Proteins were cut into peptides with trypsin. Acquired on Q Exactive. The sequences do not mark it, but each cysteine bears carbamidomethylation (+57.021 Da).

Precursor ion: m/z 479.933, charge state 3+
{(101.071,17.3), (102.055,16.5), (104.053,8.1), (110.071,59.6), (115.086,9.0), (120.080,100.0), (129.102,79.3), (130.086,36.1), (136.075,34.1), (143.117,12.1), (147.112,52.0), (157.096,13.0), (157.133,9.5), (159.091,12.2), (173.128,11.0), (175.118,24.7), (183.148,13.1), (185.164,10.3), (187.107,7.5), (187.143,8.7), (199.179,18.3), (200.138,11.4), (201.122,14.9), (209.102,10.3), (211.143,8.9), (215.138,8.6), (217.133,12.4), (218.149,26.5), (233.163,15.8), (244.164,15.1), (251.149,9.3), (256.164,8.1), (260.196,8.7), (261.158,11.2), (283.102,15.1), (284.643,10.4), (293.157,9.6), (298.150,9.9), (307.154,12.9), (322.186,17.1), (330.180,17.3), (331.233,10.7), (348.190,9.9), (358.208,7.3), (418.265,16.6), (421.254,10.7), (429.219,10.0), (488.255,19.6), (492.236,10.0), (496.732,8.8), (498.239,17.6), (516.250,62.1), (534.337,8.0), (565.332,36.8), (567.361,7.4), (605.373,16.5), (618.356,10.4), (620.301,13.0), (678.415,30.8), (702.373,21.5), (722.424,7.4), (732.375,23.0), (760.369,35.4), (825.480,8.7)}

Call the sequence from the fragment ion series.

Charge 3+ and m/z 479.933 put the neutral mass of the precursor at 1436.777 Da.

y series, read from the C-terminus, beginning at water plus a proton (19.018):
y1 147.112: +128.094 = K
y2 218.149: +71.037 = A
y3 331.233: +113.084 = L/I
y4 418.265: +87.032 = S
y5 565.332: +147.067 = F
y6 678.415: +113.083 = L/I
y7 825.480: +147.065 = F
Taking the last y ion from MH+ leaves 612.30 = residues left unassigned

We read the b series from the N-terminus, starting from a proton (1.007):
b 429.219: +428.212 = residues left unassigned
b 516.250: +87.031 = S
b 760.369: +244.119 = possibly F + P, or L/I + M (order not shown)

Between the cleavages of b 516.250 and y 825.480, by the precursor mass: 97.06 = P

Partial sequence: {428.212}SPFLFSLAK. Any L could be I.

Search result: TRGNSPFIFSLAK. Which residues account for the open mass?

TRGN accounts for the 428.212 gap (calc. 428.213).
Whole peptide: calculated 1436.778 Da, measured 1436.777.

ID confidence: firm, 99%
Interpreted peaks: 147.112: y1+, 218.149: y2+, 331.233: y3+, 418.265: y4+, 565.332: y5+, 678.415: y6+, 825.480: y7+, 429.219: b4+, 516.250: b5+, 307.154: b6++, 760.369: b7+, 129.102: y1-H2O+, 130.086: y1-NH3+, 200.138: y2-H2O+, 201.122: y2-NH3+, 298.150: b3-NH3+, 498.239: b5-H2O+, 488.255: a5+, 732.375: a7+, 330.180: internal IFS-H2O, 348.190: internal IFS, 358.208: internal PFI, 120.080: immonium F